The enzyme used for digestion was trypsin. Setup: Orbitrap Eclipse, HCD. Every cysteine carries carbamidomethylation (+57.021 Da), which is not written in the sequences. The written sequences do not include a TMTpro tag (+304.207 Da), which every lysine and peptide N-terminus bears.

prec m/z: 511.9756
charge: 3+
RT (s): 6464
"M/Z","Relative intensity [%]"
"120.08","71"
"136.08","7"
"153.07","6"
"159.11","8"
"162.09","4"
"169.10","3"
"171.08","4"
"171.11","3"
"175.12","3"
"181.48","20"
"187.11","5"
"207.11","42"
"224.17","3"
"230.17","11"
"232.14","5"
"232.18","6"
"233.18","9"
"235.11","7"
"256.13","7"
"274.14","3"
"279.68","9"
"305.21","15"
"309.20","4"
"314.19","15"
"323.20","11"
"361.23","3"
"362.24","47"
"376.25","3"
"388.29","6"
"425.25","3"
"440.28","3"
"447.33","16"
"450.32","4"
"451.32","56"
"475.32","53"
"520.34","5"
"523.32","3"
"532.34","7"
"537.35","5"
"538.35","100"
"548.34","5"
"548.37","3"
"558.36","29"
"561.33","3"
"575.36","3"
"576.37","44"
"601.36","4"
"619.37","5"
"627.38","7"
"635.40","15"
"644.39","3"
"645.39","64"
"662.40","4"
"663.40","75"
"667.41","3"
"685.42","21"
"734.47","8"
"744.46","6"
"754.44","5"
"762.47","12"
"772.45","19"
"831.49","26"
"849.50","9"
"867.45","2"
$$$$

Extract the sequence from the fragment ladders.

The precursor at m/z 511.9756, charge 3+, has a neutral mass of 1532.905 Da.

y ladder, read from the C-terminal end, beginning with water plus a proton (19.018):
y1 451.32: +432.30 = K(+304.21)
y2 538.35: +87.03 = S
y3 685.42: +147.07 = F
y4 772.45: +87.03 = S
Difference between MH+ and the last y ion: 761.46 = unidentified residues

b series (read from the N-terminus; start 1.007, a proton):
b1 362.24: +361.23 = G with the terminal +304.21
b2 475.32: +113.08 = L/I
b3 576.37: +101.05 = T
b4 663.40: +87.03 = S
b5 762.47: +99.07 = V
b6 849.50: +87.03 = S
The last b ion falls 666.40 short of MH+ minus water, which corresponds to unidentified residues

The peptide that matches is GITSVSFSK, with a calculated mass of 1532.906 Da. Caveat: nothing in these steps tells L from I.

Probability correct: 99%
Identified fragments: 538.35 y2; 663.40 b4; 120.08 Imm-F; 645.39 b4-H2O; 451.32 y1; 475.32 b2; 362.24 b1; 576.37 b3; 207.11 internal SF-CO; 558.36 b3-H2O; 831.49 b6-H2O; 685.42 y3; 772.45 y4; 447.33 a2; 305.21 tag ion; 635.40 a4; 762.47 b5; 849.50 b6; 159.11 internal SV-CO; 734.47 a5; 235.11 internal SF; 256.13 internal SVS-H2O; 744.46 b5-H2O; 520.34 y2-H2O; 754.44 y4-H2O; 187.11 internal SV; 667.41 y3-H2O; 169.10 internal SV-H2O; 548.37 a3; 274.14 internal SVS